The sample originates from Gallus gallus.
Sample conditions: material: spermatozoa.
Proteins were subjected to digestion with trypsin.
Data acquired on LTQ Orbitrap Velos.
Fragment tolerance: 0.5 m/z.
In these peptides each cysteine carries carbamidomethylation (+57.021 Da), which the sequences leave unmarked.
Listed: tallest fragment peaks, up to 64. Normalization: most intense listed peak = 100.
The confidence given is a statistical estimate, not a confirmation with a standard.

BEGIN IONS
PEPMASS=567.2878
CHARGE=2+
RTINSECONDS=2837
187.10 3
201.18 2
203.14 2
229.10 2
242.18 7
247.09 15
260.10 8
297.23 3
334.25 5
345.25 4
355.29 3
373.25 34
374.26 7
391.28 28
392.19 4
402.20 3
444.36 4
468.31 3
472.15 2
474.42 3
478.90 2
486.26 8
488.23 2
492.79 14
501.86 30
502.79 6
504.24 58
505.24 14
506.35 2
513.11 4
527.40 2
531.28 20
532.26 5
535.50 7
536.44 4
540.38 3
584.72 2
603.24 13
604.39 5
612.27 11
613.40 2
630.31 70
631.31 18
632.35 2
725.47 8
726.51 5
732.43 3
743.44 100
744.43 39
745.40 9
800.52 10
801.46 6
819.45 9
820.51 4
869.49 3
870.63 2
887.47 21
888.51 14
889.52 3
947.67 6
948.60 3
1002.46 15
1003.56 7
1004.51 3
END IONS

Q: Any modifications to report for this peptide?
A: No modifications to list.

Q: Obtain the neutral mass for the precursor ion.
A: The m/z less the proton mass (1.00728), all multiplied by 2, is 1132.561 Da.

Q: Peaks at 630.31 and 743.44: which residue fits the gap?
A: A difference of 113.13 is observed; it matches leucine or isoleucine (L/I), residue mass 113.08.

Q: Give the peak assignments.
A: 247.09 y2 +DL, 334.25 y3 +S, 391.28 y4 +G, 504.24 y5 +L, 603.24 y6 +V, 732.43 y7 +E, 819.45 y8 +S, 947.67 y9 +K, 474.42 y9++, 187.10 b2 +AD, 402.20 b4 +KS, 531.28 b5 +E, 630.31 b6 +V, 743.44 b7 +L, 800.52 b8 +G, 887.47 b9 +S, 1002.46 b10 +D, 501.86 b10++, 229.10 y2-H2O, 486.26 y5-H2O, 297.23 b3-H2O, 612.27 b6-H2O, 725.47 b7-H2O, 869.49 b9-H2O, 392.19 y4 isotope, 505.24 y5 isotope, 532.26 b5 isotope, 604.39 y6 isotope, 631.31 b6 isotope, 744.43 b7 isotope, 820.51 y8 isotope, 870.63 b9-H2O isotope, 888.51 b9 isotope, 948.60 y9 isotope, 1003.56 b10 isotope

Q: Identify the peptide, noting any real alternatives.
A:
#1 ADKSEVLGSDL - 0.99

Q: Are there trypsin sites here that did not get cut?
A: It contains 1, located after K3.